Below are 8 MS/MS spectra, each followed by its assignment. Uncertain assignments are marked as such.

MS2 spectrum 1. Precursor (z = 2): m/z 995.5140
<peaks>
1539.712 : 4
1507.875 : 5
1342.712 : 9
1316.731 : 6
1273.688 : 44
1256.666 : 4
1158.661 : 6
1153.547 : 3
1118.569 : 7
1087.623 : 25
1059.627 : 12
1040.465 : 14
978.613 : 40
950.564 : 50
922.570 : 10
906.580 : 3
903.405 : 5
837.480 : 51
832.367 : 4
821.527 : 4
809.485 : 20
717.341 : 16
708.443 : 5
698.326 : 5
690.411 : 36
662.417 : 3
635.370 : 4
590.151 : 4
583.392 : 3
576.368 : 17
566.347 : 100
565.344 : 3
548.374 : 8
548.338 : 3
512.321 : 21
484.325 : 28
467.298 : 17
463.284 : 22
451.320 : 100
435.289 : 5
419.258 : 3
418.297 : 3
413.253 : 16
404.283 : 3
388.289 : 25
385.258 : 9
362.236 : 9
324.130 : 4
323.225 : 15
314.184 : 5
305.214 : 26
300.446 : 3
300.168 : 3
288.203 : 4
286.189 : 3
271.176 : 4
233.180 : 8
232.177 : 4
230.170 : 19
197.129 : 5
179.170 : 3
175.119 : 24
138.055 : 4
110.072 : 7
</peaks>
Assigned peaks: 451.320: y1 +K[+304.2071] | 566.347: y2 +D | 717.341: y3 +C[+47.9847] | 832.367: y4 +D | 903.405: y5 +A | 1040.465: y6 +H | 1153.547: y7 +L | 362.236: b1 +[+304.2071]-G | 463.284: b2 +T | 576.368: b3 +I | 690.411: b4 +N | 837.480: b5 +F | 950.564: b6 +L | 1087.623: b7 +H | 1158.661: b8 +A | 1273.688: b9 +D | 1539.712: b11 +C[+47.9847]D | 548.338: y2-H2O | 1256.666: b9-NH3 | 435.289: a2 | 548.374: a3 | 662.417: a4 | 809.485: a5 | 922.570: a6 | 1059.627: a7 | 324.130: int(HAD) | 110.072: immonium H | 305.214: whole tag
Possible peptides:
- [+304.2071]-GTINFLHADC[+47.9847]DK[+304.2071] - 40%

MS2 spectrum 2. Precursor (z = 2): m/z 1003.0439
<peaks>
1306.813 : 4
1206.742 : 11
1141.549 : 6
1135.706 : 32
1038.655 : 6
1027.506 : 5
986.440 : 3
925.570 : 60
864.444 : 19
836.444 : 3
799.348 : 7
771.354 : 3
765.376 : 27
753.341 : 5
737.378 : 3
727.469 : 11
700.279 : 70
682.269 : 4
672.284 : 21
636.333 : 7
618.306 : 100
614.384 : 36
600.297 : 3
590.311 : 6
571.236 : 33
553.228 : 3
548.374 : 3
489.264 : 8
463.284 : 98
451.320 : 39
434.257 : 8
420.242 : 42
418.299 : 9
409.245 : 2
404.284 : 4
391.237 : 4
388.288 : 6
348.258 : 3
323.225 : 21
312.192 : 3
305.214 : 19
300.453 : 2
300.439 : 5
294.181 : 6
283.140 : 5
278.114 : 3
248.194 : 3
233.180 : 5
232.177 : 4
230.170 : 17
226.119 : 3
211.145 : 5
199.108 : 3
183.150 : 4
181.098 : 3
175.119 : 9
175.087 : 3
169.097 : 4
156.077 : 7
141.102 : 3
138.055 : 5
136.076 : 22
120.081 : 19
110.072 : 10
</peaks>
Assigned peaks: 451.320: y1 +K[+304.2071] | 614.384: y2 +Y | 727.469: y3 +I | 925.570: y5 +PT | 1038.655: y6 +L | 1135.706: y7 +P | 1206.742: y8 +A | 420.242: b1 +[+304.2071]-D | 571.236: b2 +C[+47.9847] | 700.279: b3 +E | 799.348: b4 +V | 553.228: b2-H2O | 682.269: b3-H2O | 672.284: a3 | 771.354: a4 | 141.102: int(AP-CO) | 169.097: int(AP) | 181.098: int(PT-H2O) | 183.150: int(PL-CO) | 199.108: int(PT) | 211.145: int(PL) | 294.181: int(LPT-H2O) | 312.192: int(LPT) | 409.245: int(PLPT) | 136.076: immonium Y | 305.214: whole tag
Possible peptides:
- [+304.2071]-DC[+47.9847]EVAPLPTIYK[+304.2071] - 40%

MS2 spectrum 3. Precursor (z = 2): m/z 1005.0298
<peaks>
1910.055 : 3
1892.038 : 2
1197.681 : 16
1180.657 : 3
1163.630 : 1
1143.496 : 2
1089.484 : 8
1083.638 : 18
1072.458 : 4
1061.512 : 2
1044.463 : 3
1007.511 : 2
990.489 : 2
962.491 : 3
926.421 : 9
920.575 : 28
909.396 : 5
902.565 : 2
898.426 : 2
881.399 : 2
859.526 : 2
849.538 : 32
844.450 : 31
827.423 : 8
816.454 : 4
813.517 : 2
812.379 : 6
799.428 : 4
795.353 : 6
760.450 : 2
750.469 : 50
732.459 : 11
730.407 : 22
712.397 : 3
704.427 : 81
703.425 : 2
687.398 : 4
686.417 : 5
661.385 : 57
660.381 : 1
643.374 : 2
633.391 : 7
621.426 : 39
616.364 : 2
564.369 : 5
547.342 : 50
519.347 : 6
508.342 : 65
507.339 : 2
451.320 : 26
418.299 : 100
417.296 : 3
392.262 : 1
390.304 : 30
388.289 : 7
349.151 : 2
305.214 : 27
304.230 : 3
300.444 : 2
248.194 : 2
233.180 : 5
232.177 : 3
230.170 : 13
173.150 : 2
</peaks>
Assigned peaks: 451.320: y1 +K[+304.2071] | 508.342: y2 +G | 621.426: y3 +L | 750.469: y4 +E | 849.538: y5 +V | 920.575: y6 +A | 1083.638: y7 +Y | 1197.681: y8 +N | 418.299: b1 +[+304.2071]-I | 547.342: b2 +E | 661.385: b3 +N | 812.379: b4 +C[+47.9847] | 926.421: b5 +N | 1089.484: b6 +Y | 732.459: y4-H2O | 902.565: y6-H2O | 1180.657: y8-NH3 | 643.374: b3-H2O | 795.353: b4-NH3 | 909.396: b5-NH3 | 1072.458: b6-NH3 | 1143.496: b7-NH3 | 390.304: a1 | 519.347: a2 | 633.391: a3 | 898.426: a5 | 349.151: int(NYA) | 305.214: whole tag
Possible peptides:
- [+304.2071]-IENC[+47.9847]NYAVELGK[+304.2071] - 20%
- [+304.2071]-LENC[+47.9847]NYAVELGK[+304.2071] - 20%
Mass alone cannot separate the I and L versions.

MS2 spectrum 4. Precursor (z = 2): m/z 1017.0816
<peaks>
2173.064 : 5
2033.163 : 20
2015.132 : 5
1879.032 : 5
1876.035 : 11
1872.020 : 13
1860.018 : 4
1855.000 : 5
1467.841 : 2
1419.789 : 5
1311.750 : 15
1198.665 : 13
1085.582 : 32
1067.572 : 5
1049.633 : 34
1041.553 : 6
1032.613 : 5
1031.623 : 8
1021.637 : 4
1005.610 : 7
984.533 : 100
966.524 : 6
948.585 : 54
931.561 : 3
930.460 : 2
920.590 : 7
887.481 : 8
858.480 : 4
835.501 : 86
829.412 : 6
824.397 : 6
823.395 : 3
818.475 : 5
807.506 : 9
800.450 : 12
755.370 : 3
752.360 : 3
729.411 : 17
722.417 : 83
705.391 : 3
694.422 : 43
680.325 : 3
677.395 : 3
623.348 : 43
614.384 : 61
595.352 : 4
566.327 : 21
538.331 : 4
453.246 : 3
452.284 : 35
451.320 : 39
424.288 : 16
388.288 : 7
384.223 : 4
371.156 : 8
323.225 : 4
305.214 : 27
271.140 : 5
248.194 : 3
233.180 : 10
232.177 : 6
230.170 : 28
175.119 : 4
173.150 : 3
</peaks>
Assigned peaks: 451.320: y1 +K(tmtpro) | 614.384: y2 +Y | 729.411: y3 +D | 800.450: y4 +A | 887.481: y5 +S | 984.533: y6 +P | 1085.582: y7 +T | 1198.665: y8 +L | 1311.750: y9 +L | 1467.841: y11 +GV | 452.284: b1 +(tmtpro)-F | 566.327: b2 +N | 623.348: b3 +G | 722.417: b4 +V | 835.501: b5 +L | 948.585: b6 +L | 1049.633: b7 +T | 1419.789: b11 | 966.524: y6-H2O | 1067.572: y7-H2O | 705.391: b4-NH3 | 818.475: b5-NH3 | 931.561: b6-NH3 | 1031.623: b7-H2O | 1032.613: b7-NH3 | 424.288: a1 | 538.331: a2 | 595.352: a3 | 694.422: a4 | 807.506: a5 | 920.590: a6 | 1021.637: a7 | 2033.163: p | 271.140: int(NGV) | 371.156: int(PSAD) | 384.223: int(NGVL) | 305.214: whole tag
Possible peptides:
- (tmtpro)-FNGVLLTPSADYK(tmtpro) - 99%
Theoretical neutral mass: 2032.1490 Da
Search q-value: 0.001

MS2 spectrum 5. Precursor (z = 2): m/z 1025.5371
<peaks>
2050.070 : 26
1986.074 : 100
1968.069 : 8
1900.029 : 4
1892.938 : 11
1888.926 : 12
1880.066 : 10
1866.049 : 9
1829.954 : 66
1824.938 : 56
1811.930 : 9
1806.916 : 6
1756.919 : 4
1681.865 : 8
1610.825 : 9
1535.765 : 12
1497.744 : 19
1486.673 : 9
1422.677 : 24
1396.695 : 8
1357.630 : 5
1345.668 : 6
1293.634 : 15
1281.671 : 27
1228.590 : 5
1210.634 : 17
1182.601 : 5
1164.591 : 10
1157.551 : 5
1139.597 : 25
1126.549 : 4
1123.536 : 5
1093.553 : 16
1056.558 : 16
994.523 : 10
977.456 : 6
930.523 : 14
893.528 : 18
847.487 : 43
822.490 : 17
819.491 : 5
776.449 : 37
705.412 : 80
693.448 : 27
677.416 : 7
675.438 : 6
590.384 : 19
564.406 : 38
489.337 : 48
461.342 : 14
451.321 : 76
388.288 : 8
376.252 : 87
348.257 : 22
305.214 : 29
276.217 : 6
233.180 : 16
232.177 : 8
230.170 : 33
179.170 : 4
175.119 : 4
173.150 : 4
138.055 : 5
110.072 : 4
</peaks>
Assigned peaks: 451.321: y1 +K(tmtpro) | 564.406: y2 +L | 693.448: y3 +E | 822.490: y4 +E | 893.528: y5 +A | 1056.558: y6 +M(diox) | 1345.668: y9 +AAM(ox) | 376.252: b1 +(tmtpro)-A | 489.337: b2 +I | 590.384: b3 +T | 705.412: b4 +D | 776.449: b5 +A | 847.487: b6 +A | 994.523: b7 +M(ox) | 1157.551: b8 +M(diox) | 1228.590: b9 +A | 1357.630: b10 +E | 1486.673: b11 +E | 675.438: y3-H2O | 1139.597: y7-CH4SO | 1210.634: y8-CH4SO | 1281.671: y9-CH4SO | 1396.695: y10-CH4SO | 1497.744: y11-CH4SO | 1610.825: y12-CH4SO | 930.523: b7-CH4SO | 1093.553: b8-CH4SO | 1164.591: b9-CH4SO | 1293.634: b10-CH4SO | 1422.677: b11-CH4SO | 1535.765: b12-CH4SO | 348.257: a1 | 461.342: a2 | 677.416: a4 | 819.491: a6 | 2050.070: p | 305.214: whole tag
Possible peptides:
- (tmtpro)-AITDAAM(ox)M(diox)AEELK(tmtpro) - 90%
Theoretical neutral mass: 2049.0619 Da
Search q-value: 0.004

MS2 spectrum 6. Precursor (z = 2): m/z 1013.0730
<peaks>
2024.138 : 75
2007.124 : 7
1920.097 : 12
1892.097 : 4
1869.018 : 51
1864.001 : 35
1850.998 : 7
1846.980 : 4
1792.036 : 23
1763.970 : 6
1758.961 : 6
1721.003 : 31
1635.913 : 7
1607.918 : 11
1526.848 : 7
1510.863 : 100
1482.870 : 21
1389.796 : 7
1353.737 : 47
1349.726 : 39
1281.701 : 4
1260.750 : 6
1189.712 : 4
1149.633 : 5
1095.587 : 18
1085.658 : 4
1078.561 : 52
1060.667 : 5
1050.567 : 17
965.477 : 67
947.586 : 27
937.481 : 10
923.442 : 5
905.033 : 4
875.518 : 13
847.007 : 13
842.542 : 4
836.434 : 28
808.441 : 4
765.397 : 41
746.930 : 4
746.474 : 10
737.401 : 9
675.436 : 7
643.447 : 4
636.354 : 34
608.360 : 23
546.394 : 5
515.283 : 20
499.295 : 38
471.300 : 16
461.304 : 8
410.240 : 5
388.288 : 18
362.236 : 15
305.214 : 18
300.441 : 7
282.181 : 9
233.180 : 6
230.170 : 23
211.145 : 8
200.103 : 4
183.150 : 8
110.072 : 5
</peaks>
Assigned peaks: 515.283: y5 | 947.586: y6 +K(tmtpro) | 1060.667: y7 +I | 1189.712: y8 +E | 1260.750: y9 +A | 1389.796: y10 +E | 1526.848: y11 +H | 362.236: b1 +(tmtpro)-G | 499.295: b2 +H | 636.354: b3 +H | 765.397: b4 +E | 836.434: b5 +A | 965.477: b6 +E | 1078.561: b7 +I | 1510.863: b8 +K(tmtpro) | 1607.918: b9 +P | 1721.003: b10 +L | 1792.036: b11 +A | 1920.097: b12 +Q | 746.930: b8-H2O++ | 471.300: a2 | 608.360: a3 | 737.401: a4 | 808.441: a5 | 937.481: a6 | 1050.567: a7 | 1482.870: a8 | 1892.097: a12 | 183.150: int(PL-CO) | 200.103: int(AQ) | 211.145: int(PL) | 282.181: int(PLA) | 410.240: int(PLAQ) | 546.394: int(IK(tmtpro)) | 643.447: int(IK(tmtpro)P) | 675.436: int(EIK(tmtpro)) | 746.474: int(AEIK(tmtpro)) | 110.072: immonium H | 305.214: whole tag
Possible peptides:
- (tmtpro)-GHHEAEIK(tmtpro)PLAQS - 55%
- (tmtpro)-GHHEAELK(tmtpro)PLAQS - 45%
Mass alone cannot separate the I and L versions.

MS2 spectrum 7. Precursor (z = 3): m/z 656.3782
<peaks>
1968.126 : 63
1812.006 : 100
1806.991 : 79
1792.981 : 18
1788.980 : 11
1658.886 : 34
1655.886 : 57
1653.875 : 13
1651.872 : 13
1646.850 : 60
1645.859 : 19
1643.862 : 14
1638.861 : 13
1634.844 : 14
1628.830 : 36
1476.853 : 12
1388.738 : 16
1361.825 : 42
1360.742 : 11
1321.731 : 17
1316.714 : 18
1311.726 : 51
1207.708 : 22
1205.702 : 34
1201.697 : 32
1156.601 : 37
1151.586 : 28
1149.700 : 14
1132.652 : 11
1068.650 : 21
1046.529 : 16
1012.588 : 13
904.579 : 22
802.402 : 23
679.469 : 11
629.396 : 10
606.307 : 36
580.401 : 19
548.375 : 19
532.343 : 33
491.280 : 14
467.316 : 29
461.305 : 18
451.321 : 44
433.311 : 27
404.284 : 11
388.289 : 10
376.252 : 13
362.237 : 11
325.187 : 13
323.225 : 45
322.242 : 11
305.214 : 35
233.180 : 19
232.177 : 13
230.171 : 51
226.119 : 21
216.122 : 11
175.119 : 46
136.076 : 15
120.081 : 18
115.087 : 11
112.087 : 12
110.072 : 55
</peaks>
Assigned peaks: nothing assigned
Possible peptides: no peptide assigned

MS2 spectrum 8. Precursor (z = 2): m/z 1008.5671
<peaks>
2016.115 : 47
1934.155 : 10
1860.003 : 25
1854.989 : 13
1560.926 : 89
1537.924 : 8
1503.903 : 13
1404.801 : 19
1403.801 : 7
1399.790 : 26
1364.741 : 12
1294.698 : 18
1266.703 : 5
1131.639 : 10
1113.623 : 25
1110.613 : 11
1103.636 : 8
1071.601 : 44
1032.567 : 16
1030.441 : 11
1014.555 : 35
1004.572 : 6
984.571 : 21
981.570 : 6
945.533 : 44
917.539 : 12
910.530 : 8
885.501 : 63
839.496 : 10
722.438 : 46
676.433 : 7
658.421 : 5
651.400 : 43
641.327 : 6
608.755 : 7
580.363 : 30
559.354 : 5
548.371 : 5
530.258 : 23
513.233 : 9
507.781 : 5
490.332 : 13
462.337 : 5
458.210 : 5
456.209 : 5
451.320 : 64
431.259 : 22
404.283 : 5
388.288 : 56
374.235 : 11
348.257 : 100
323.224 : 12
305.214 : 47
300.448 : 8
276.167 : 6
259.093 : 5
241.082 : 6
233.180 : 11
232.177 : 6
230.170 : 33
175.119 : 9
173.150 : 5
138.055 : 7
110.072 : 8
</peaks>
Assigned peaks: 451.320: y1 +K[+304.2071] | 580.363: y2 +E | 651.400: y3 +A | 722.438: y4 +A | 885.501: y5 +Y | 984.571: y6 +V | 1071.601: y7 +S | 1503.903: y8 +K[+304.2071] | 1560.926: y9 +G | 456.209: b1 +[+304.2071]-C[+47.9847] | 513.233: b2 +G | 945.533: b3 +K[+304.2071] | 1032.567: b4 +S | 1131.639: b5 +V | 1294.698: b6 +Y | 1014.555: b4-H2O | 1113.623: b5-H2O | 917.539: a3 | 1004.572: a4 | 1103.636: a5 | 1266.703: a6 | 2016.115: p | 462.337: int(GK[+304.2071]-CO) | 490.332: int(GK[+304.2071]) | 676.433: int(GK[+304.2071]SV) | 305.214: whole tag
Possible peptides:
- [+304.2071]-C[+47.9847]GK[+304.2071]SVYAAEK[+304.2071] - 40%

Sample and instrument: The sample was obtained from Homo sapiens. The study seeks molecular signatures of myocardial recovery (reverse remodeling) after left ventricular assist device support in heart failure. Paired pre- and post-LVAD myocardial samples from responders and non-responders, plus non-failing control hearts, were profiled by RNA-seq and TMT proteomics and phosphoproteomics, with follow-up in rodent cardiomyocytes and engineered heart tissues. Digest: trypsin. The spectra were recorded on Q Exactive HF-X. Note that fragments of known charge are reported as if singly charged.